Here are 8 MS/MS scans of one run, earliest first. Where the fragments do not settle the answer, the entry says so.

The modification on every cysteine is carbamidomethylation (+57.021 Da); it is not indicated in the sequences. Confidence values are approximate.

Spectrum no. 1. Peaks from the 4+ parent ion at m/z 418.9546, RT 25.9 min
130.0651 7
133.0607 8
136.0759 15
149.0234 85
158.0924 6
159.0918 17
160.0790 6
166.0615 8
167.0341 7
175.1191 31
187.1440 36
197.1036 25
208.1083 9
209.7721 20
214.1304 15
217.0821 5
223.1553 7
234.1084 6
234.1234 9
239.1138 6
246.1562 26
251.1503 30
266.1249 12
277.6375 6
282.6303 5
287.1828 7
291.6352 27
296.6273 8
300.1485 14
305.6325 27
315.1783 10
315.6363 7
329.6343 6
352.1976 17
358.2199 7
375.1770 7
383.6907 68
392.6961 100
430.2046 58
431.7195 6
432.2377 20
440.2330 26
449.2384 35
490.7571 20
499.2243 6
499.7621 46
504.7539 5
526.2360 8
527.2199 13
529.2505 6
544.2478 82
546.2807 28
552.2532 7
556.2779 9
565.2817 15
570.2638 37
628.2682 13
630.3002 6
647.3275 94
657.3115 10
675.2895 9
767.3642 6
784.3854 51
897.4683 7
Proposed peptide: no peptide assigned

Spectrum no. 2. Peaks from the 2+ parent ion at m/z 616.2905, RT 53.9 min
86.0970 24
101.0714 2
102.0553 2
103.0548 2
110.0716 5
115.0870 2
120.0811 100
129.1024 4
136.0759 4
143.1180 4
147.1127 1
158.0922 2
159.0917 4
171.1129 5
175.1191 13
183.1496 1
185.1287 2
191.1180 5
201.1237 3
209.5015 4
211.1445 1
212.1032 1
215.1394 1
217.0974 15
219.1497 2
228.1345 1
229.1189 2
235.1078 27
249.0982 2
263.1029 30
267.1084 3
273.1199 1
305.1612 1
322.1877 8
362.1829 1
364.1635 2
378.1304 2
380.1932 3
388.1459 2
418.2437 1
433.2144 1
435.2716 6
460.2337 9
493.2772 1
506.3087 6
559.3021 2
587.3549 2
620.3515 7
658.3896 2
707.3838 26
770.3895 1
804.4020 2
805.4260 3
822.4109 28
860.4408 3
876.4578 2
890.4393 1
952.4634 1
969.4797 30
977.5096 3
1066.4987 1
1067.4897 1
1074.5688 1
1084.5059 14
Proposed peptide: unknown

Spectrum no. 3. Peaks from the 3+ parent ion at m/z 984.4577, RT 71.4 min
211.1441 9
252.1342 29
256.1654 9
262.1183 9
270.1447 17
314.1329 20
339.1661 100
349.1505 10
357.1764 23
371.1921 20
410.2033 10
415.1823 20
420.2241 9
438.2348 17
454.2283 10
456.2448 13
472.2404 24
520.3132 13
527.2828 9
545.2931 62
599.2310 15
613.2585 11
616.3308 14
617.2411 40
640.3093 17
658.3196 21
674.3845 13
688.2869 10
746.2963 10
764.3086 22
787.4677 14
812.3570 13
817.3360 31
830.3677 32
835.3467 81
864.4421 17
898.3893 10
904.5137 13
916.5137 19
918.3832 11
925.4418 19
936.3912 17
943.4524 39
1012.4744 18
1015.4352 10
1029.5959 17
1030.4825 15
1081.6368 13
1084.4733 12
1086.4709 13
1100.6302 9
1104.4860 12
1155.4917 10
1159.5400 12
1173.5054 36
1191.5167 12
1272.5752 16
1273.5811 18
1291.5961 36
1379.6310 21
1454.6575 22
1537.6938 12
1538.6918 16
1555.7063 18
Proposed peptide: not identified

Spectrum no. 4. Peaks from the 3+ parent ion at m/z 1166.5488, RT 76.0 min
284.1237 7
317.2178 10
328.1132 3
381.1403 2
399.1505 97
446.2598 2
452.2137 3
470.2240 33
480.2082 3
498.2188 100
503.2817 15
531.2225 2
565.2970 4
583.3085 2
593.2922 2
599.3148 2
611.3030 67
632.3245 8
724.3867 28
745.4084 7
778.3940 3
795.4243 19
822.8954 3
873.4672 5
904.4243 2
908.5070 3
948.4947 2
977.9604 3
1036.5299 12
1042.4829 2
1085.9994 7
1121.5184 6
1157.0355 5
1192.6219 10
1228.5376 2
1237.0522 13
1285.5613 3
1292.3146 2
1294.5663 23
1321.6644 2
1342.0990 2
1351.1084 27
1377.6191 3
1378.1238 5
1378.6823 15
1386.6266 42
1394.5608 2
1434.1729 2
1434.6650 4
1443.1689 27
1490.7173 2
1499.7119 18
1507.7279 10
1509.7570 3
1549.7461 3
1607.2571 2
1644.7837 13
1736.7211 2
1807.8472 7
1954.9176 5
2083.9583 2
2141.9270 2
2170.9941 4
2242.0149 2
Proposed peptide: none found

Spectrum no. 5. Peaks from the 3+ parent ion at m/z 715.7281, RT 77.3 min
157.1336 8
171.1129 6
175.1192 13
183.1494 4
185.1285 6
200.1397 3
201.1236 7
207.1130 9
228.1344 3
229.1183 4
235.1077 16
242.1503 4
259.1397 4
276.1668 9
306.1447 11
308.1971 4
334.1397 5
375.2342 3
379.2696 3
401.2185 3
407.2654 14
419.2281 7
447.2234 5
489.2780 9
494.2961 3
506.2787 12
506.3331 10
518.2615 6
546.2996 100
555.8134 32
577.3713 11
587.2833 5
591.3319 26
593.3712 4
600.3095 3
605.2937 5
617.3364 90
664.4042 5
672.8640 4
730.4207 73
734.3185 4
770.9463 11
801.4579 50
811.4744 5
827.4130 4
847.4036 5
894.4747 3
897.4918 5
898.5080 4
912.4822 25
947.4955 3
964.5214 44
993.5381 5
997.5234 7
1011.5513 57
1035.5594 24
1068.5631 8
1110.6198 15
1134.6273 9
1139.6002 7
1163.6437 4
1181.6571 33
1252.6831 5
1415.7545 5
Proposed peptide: no peptide assigned

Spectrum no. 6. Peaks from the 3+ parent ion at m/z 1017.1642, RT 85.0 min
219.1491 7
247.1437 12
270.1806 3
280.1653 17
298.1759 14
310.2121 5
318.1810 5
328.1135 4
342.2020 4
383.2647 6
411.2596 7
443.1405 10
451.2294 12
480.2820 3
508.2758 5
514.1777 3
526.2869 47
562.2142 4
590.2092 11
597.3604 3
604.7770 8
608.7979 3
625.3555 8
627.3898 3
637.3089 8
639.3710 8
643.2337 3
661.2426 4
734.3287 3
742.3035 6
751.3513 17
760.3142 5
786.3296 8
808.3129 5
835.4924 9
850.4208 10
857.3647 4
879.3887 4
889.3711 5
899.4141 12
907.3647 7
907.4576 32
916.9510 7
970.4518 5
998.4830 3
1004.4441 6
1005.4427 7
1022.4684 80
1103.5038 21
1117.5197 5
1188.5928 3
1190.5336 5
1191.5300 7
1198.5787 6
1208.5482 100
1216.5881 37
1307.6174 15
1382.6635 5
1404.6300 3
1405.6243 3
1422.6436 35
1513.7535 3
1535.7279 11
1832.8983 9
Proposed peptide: not identified

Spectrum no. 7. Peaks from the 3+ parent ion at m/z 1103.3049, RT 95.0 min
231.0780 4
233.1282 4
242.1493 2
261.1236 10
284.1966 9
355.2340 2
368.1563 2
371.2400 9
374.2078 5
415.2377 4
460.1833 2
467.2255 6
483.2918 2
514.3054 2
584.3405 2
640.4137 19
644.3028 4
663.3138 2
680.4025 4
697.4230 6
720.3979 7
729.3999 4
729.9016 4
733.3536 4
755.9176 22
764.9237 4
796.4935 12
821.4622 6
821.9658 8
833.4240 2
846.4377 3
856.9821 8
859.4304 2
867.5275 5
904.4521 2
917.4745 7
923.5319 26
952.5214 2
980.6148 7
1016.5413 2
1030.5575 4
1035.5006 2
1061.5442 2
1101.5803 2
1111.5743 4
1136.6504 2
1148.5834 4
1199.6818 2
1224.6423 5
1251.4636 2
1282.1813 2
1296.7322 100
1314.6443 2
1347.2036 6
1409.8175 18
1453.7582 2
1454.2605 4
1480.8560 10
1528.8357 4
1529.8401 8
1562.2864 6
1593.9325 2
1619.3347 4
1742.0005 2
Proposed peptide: unidentified

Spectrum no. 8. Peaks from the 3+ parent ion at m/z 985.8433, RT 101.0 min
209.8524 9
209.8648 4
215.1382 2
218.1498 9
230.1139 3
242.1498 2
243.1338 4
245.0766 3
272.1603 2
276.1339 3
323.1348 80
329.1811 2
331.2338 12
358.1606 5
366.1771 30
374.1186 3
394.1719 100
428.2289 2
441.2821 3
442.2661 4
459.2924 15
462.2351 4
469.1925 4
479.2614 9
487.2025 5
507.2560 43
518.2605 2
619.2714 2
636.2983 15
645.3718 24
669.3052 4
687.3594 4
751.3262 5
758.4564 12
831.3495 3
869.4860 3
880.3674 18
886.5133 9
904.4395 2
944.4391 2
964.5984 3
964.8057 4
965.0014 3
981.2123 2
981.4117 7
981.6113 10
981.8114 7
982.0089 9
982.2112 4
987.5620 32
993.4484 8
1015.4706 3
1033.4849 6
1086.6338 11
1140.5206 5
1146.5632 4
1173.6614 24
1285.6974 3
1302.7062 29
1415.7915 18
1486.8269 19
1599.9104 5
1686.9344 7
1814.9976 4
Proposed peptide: unassigned

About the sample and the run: In terms of species, the sample is from Cupriavidus necator H16. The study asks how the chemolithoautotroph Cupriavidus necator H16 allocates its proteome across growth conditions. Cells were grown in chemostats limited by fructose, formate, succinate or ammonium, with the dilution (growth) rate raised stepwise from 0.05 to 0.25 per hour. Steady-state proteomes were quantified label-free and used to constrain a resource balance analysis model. Experimental condition: strain: H16 (DSM 428); genome: GCA_000009285.2; material: whole cells; setting: chemostat steady state; medium: minimal medium, ammonium limitation (fructose carbon source); dilution rate: 0.20 per hour. Protease for the digest: trypsin. Mass spectrometer: Q Exactive HF. Fragmentation method: HCD.